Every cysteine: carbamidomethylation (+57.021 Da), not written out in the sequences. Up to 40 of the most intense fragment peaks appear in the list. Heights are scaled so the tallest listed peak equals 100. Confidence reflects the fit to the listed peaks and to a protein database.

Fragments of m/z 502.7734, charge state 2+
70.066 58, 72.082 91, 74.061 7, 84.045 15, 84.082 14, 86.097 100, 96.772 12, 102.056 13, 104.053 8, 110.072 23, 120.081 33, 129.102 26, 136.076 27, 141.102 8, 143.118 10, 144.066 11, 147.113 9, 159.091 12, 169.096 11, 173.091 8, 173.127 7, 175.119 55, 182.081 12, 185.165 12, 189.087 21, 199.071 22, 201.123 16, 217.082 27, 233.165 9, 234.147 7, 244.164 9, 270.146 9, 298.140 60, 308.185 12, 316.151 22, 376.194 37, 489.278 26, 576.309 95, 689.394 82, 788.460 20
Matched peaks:
imm V	72.082
imm T	74.061
imm L/I	86.097
internal TV-CO	173.127
y1	175.119
a2	189.087
b2-H2O	199.071
internal TV	201.123
b2	217.082
b3-H2O	298.140
b3	316.151
y4	376.194
y5	489.278
y6	576.309
y7	689.394
y8	788.460
Call: DTVLSLGGSR, 99%
Formula: C41H73N13O16
Intensity explained: 65%
Backbone bonds with an ion: 6 of 9
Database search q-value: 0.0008
Measured neutral mass: 1003.532 Da

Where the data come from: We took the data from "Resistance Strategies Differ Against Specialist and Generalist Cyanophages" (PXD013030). The enzyme used for digestion was trypsin. Fragmentation by HCD; spectra measured on Q Exactive.